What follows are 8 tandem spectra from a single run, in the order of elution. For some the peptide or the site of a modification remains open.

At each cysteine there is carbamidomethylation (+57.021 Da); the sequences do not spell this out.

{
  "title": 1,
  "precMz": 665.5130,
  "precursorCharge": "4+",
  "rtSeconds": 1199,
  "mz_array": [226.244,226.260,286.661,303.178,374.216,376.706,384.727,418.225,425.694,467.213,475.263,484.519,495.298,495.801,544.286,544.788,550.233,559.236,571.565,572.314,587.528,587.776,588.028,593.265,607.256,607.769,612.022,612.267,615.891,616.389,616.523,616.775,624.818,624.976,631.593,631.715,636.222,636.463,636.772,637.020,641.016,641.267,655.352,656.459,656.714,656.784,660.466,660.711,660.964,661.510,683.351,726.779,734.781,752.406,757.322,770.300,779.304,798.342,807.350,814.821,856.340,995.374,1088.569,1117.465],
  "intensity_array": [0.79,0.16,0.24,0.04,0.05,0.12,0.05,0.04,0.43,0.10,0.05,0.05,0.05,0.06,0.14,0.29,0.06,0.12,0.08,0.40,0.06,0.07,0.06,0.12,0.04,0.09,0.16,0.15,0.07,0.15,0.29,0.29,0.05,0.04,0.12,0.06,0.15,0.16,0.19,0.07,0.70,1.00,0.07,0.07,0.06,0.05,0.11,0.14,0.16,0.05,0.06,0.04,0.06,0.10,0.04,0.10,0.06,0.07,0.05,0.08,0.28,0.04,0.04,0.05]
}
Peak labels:
mz,ion
303.178,y3 +GAR
374.216,y4 +A
475.263,y5 +T
572.314,y6 +P
286.661,y6++
425.694,y8++ +PT[Phospho]
779.304,b14++
814.821,b15++ +A
655.352,y7-H3PO4
752.406,y8-H3PO4
376.706,y8-H3PO4++
467.213,y9-H3PO4++
1117.465,b10-H3PO4
559.236,b10-H3PO4++
607.769,b11-H3PO4++
734.781,b13-H2O++
770.300,b14-H2O++
856.340,b16-H3PO4++
995.374,b18-H3PO4++
641.016,prec-H3PO4++++
641.267,prec-H3PO4++++ isotope
Best candidate: HSHHHHS[Phospho]SSTPSSAAT[Phospho]PT[Phospho]PTAGAR (15%); else HS[Phospho]HHHHSSSTPSSAAT[Phospho]PT[Phospho]PTAGAR (10%); else HSHHHHSSST[Phospho]PSSAAT[Phospho]PT[Phospho]PTAGAR (10%); else HSHHHHSS[Phospho]STPSSAAT[Phospho]PT[Phospho]PTAGAR (10%); else other (55%)
Same sequence; the site is what is uncertain.
Measured neutral mass: 2658.023 Da

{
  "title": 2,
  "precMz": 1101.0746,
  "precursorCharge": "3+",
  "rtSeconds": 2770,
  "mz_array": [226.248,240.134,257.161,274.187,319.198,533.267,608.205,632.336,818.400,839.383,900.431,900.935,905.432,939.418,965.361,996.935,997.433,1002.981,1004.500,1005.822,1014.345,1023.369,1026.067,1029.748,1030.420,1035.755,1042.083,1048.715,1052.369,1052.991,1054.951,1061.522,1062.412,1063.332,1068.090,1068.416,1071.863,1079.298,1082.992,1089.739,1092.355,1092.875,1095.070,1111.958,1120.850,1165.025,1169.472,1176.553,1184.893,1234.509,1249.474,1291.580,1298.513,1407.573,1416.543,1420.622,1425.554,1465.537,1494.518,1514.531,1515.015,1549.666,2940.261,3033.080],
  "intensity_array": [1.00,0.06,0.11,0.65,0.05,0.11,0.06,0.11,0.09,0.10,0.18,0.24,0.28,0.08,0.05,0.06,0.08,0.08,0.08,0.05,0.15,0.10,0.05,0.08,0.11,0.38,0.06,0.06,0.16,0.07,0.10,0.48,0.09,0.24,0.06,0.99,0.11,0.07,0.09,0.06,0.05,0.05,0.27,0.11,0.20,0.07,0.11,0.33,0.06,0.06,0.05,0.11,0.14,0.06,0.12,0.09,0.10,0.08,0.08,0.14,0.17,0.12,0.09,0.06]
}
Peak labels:
mz,ion
274.187,y2 +VR
533.267,y5 +SGD
632.336,y6 +V
818.400,y8 +GE
905.432,y9 +S
1004.500,y10 +V
1061.522,y11 +G
1176.553,y12 +N[Deamidated]
1291.580,y13 +D
1420.622,y14 +E
1549.666,y15 +E
839.383,y16++ +K
939.418,y18++ +AE
996.935,y19++ +D
1111.958,y21++ +DD
1169.472,y22++ +D
1298.513,y24++ +EE
257.161,b3 +AGK
1079.298,b9
1005.822,b17++
1063.332,b18++ +D
1120.850,b19++ +N[Deamidated]
240.134,b3-NH3
608.205,b6-H3PO4
1014.345,b18-H3PO4++
1071.863,b19-H3PO4++
1465.537,b28-H3PO4++
1068.416,prec-H3PO4+++
1095.070,prec-H2O+++
997.433,y19++ isotope
Best candidate: AGKS[Phospho]S[Phospho]DEEDDDDAEKEEDN[Deamidated]GVSGEVSGDVR (90%)
Mass error: +1.0 ppm
Measured neutral mass: 3300.202 Da

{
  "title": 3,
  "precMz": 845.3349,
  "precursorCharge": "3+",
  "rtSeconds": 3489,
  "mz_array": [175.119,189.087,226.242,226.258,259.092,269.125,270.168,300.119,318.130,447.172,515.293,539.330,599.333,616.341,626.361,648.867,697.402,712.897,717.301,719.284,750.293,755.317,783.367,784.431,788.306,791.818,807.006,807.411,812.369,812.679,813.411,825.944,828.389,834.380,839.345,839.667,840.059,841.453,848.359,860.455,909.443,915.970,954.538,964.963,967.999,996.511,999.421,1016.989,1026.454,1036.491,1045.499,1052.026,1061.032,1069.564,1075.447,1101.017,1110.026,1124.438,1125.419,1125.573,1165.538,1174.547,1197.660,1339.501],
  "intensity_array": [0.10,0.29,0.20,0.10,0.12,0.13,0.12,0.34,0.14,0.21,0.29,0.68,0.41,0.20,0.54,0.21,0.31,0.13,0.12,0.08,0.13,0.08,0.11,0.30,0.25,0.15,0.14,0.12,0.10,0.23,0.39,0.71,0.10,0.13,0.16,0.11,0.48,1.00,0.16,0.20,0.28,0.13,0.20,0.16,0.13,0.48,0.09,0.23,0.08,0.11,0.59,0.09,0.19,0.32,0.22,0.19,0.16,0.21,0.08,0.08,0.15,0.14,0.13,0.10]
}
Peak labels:
mz,ion
175.119,y1 +R
515.293,y5
616.341,y6 +T
1124.438,y21++
697.402,y7-H2O
828.389,y17-H3PO4++
1075.447,y21-H3PO4++
269.125,b3-H2O
812.679,prec-H3PO4+++
839.345,prec-H2O+++
839.667,prec-NH3+++
Best candidate: ATNPDS[Phospho]N[Deamidated]GS[Phospho]SHGTGLDM[Oxidation]VTPVSGR (60%); else other (40%)
Measured neutral mass: 2532.983 Da

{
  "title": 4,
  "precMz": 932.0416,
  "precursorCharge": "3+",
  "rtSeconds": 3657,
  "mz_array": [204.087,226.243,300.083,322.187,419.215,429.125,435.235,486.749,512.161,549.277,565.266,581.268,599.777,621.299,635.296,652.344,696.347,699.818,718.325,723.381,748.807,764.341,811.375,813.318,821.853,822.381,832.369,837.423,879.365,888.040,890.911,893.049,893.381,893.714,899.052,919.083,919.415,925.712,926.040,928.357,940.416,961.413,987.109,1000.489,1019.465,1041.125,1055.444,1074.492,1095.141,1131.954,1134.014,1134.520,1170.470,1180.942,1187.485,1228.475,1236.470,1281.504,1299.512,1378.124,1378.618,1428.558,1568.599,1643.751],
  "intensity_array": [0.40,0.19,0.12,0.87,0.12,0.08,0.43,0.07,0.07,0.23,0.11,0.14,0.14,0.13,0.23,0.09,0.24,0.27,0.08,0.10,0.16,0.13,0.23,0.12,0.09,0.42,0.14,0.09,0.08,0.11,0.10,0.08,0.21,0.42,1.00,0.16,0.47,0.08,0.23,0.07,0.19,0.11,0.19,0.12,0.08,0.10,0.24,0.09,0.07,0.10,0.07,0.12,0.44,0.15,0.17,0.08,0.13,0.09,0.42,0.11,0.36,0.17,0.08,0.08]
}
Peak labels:
mz,ion
322.187,y2 +FR
581.268,y5 +SGD
718.325,y6 +H
832.369,y7 +N
961.413,y8 +E
1074.492,y9 +I
1643.751,y14
822.381,y14++
890.911,y15++ +H
1134.014,y19++
1236.470,b21++
300.083,b3-H3PO4
429.125,b4-H3PO4
1187.485,b21-H3PO4++
899.052,prec-H3PO4+++
925.712,prec-H2O+++
926.040,prec-NH3+++
1134.520,y19++ isotope
Best candidate: S[Phospho]DDETEQQHPWGTQIENHSGDFR selected as M+1 (80%); else other (20%)
Measured neutral mass: 2793.103 Da (M+1 peak)

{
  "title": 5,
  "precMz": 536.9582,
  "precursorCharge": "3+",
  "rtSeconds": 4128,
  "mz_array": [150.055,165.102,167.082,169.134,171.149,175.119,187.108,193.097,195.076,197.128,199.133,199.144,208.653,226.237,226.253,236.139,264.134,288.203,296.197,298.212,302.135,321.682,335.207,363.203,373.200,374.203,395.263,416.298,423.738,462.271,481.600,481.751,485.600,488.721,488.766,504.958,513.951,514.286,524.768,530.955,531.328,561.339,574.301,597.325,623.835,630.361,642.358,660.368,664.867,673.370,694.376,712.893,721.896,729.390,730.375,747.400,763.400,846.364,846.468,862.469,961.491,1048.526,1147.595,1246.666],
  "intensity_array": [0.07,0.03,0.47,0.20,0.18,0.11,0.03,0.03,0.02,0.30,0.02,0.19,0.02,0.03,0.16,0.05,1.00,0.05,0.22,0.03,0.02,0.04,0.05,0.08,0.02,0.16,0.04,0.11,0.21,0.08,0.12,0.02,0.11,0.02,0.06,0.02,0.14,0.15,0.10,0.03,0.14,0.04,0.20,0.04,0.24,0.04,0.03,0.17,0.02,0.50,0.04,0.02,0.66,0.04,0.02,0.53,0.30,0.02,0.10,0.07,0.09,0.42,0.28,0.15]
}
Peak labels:
mz,ion
175.119,y1 +R
288.203,y2 +L
416.298,y3 +K
208.653,y3++
531.328,y4 +D
660.368,y5 +E
747.400,y6 +S
374.203,y6++
846.468,y7 +V
423.738,y7++
961.491,y8 +D
1048.526,y9 +S
524.768,y9++
1147.595,y10 +V
574.301,y10++
1246.666,y11 +V
623.835,y11++
673.370,y12++ +V
721.896,y13++ +P
481.600,y13+++
513.951,y14+++ +P
167.082,b2 +S[Dehydrated]P
264.134,b3 +P
363.203,b4 +V
462.271,b5 +V
561.339,b6 +V
763.400,b8 +SD
862.469,b9 +V
642.358,y5-H2O
321.682,y5-H2O++
729.390,y6-H2O
730.375,y6-NH3
712.893,y13-H2O++
630.361,b7-H2O
236.139,a3
335.207,a4
530.955,prec-H2O+++
169.134,internal PV-CO
171.149,internal VV-CO
187.108,internal VS
197.128,internal PV
199.144,internal VV
296.197,internal PVV
298.212,internal VVV
302.135,internal VSD
395.263,internal PVVV
597.325,internal PVVVSD
514.286,y14+++ isotope
Best candidate: S[Dehydrated]PPVVVSDVSEDKLR (90%)
Mass error: +0.5 ppm
Measured neutral mass: 1607.853 Da

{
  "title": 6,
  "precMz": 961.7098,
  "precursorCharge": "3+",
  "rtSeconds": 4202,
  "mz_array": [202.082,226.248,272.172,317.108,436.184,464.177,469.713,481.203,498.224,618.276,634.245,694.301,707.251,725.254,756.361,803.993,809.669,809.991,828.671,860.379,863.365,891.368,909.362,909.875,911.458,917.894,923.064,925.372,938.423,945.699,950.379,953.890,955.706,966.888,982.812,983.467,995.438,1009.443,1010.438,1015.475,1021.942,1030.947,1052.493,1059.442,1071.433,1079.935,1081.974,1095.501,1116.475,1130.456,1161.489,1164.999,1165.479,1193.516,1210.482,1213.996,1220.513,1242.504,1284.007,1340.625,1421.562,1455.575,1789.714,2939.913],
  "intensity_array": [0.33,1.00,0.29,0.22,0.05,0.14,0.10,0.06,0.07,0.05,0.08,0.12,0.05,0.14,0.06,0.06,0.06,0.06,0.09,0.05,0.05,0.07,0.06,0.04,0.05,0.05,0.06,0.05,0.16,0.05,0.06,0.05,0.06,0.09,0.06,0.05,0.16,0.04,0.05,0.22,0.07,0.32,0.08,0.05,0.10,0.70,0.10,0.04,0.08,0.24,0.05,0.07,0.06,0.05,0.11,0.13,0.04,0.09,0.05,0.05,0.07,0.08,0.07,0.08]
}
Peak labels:
mz,ion
272.172,y2 +PR
1009.443,y8
909.362,y14++
966.888,y15++ +N[Deamidated]
1079.935,y17++ +PE
1130.456,y18++ +T
1210.482,y19++ +C
1284.007,y20++ +F
202.082,b2 +NS
317.108,b3 +D
464.177,b4 +F
725.254,b6 +CT
911.458,y8-H3PO4
1340.625,y11-H3PO4
1421.562,y11-NH3
860.379,y14-H3PO4++
917.894,y15-H3PO4++
1030.947,y17-H3PO4++
1071.433,y17-NH3++
1161.489,y19-H3PO4++
707.251,b6-H2O
436.184,a4
955.706,prec-H2O+++
1010.438,y8 isotope
Best candidate: NSDFCTPEN[Deamidated]SYEWENPKES[Phospho]ESPR (90%)
Mass error: +2.1 ppm
Measured neutral mass: 2882.108 Da

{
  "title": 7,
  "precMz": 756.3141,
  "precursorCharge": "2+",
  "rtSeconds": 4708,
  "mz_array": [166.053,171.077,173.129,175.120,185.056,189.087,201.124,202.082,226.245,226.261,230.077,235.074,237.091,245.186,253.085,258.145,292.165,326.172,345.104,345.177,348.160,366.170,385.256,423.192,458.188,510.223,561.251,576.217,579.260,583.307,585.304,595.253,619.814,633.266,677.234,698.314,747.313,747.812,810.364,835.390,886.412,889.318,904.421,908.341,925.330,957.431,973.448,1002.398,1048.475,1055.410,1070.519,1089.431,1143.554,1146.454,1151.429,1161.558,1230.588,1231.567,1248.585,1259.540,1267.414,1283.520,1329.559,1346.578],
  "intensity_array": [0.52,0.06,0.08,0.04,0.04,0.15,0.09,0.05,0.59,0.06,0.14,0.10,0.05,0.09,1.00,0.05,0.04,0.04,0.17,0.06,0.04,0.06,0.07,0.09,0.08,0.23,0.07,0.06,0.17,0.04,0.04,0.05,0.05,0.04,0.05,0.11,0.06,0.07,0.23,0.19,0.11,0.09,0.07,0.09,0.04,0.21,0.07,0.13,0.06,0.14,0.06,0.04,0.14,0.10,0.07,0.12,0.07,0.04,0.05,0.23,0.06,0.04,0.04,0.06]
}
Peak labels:
mz,ion
166.053,y1 +M[Oxidation]
253.085,y2 +S
366.170,y3 +L
423.192,y4 +G
510.223,y5 +S
835.390,y8 +PDI
292.165,b2 +KY
677.234,b5 +S[Phospho]SM
889.318,b7 +PD
1002.398,b8 +I
1089.431,b9 +S
1146.454,b10 +G
1259.540,b11 +L
1346.578,b12 +S
189.087,y2-CH4SO
235.074,y2-H2O
348.160,y3-H2O
579.260,b5-H3PO4
904.421,b8-H3PO4
1048.475,b10-H3PO4
1161.558,b11-H3PO4
1248.585,b12-H3PO4
747.313,prec-H2O++
173.129,internal IS-CO
201.124,internal IS
258.145,internal ISG
326.172,internal PDI
345.177,internal SGLS
583.307,internal PDISGL
747.812,prec-H2O++ isotope
Best candidate: KYS[Phospho]SMPDISGLSM[Oxidation] (55%); else KYSS[Phospho]MPDISGLSM[Oxidation] (45%)
Same sequence; the site is what is uncertain.
Measured neutral mass: 1510.614 Da

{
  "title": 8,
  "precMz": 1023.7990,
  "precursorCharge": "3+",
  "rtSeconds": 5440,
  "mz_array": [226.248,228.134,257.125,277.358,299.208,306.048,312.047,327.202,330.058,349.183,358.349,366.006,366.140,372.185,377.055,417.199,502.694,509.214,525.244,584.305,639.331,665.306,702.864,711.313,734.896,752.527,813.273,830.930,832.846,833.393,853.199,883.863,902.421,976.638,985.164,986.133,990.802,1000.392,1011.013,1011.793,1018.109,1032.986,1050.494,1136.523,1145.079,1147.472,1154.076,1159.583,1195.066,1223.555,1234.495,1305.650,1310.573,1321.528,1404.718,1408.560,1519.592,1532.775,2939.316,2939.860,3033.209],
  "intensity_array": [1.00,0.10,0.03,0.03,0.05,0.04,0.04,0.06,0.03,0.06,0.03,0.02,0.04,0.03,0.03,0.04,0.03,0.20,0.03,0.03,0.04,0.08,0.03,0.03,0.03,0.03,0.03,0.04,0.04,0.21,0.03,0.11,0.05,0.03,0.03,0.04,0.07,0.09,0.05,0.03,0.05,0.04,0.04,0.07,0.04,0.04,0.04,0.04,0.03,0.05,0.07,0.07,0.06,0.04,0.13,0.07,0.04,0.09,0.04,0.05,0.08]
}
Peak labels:
mz,ion
349.183,y3 +SSR
509.214,y4 +C
665.306,y6 +GV
833.393,y8 +PA
417.199,y8++
1000.392,y9 +S[Phospho]
1147.472,y10 +F
1234.495,y11 +S
1321.528,y12 +S
1408.560,y13 +S
832.846,y15++ +QQ
228.134,b3 +GGL
327.202,b4 +V
584.305,b7 +EGA
1305.650,b13
1404.718,b14 +V
702.864,b14++
1532.775,b15 +Q
830.930,b16++ +Q
902.421,y9-H3PO4
525.244,y10-H3PO4++
1136.523,y11-H3PO4
1223.555,y12-H3PO4
1310.573,y13-H3PO4
1519.592,y14-NH3
299.208,a4
990.802,prec-H3PO4+++
257.125,internal QQ
Best candidate: GGLVEGAGKPEYFVQQSSSFS[Phospho]PAGVCSSR selected as M+1 (99%)
Measured neutral mass: 3068.375 Da (M+1 peak)

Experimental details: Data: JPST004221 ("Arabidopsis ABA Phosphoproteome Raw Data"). Material from Arabidopsis thaliana was analysed. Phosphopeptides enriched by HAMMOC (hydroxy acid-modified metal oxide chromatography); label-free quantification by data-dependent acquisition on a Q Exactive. Sample conditions: strain: Col-0; genotype: wild type; material: root; treatment: abscisic acid (ABA); dose: 50 µM; time: 0 min; extract: phosphopeptide enrichment (HAMMOC). The digestion used trypsin. Peptides were fragmented with HCD and the spectra were recorded on Q Exactive.